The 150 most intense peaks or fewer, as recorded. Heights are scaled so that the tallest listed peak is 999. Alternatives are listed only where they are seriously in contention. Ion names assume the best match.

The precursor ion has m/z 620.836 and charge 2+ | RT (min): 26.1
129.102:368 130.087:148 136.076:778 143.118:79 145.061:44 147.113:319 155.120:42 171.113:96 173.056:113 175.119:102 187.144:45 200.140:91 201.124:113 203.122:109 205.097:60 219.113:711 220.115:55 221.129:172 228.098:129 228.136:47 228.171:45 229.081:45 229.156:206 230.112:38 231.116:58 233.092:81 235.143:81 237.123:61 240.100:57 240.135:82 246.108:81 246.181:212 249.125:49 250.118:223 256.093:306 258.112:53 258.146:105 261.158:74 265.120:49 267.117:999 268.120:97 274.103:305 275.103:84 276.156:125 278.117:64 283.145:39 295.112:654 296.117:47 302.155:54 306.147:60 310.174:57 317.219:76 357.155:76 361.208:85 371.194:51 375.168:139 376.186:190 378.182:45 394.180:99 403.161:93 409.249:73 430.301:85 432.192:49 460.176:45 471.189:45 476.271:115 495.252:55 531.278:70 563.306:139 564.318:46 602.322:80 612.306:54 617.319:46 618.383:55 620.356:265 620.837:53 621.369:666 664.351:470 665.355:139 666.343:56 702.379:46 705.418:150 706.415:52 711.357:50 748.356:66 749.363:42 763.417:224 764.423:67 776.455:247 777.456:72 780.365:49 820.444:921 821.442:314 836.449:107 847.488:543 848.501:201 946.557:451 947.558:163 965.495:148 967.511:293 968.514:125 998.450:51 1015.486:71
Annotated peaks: y1 +K at 147.113; y2 +V at 246.181; y3 +A at 317.219; y4 +L at 430.301; y6 +ST at 618.383; y7 +S at 705.418; y8 +A at 776.455; y9 +A at 847.488; y10 +V at 946.557; b2 +YM at 295.112; b3 +V at 394.180; y1-18 at 129.102; y1-17 at 130.087; y2-18 at 228.171; y2-17 at 229.156; a2 at 267.117; precursor^2+ at 620.837; ASS-18 internal at 228.098; AAS internal at 230.112; ASS internal at 246.108; MVA internal at 302.155; immonium Y at 136.076; a2 iso1 at 268.120; b2 iso1 at 296.117; y7 iso1 at 706.415; y8 iso1 at 777.456; y10 iso1 at 947.558
ID: YMVAASSTLAVK [very strong]
PTMs: none; Theoretical neutral mass: 1239.6533 Da; Matched intensity: 39%; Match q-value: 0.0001; Observed mass: 1239.657 Da

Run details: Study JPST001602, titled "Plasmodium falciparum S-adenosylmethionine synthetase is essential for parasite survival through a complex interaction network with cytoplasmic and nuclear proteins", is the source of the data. Recorded for this sample: organism: Plasmodium falciparum; strain: NF54; extract: streptavidin pull-down of biotinylated proteins; method: nanoLC-MS/MS Orbitrap Exploris 480 DDA positive mode. Digested with trypsin. Ion dissociation was performed by HCD.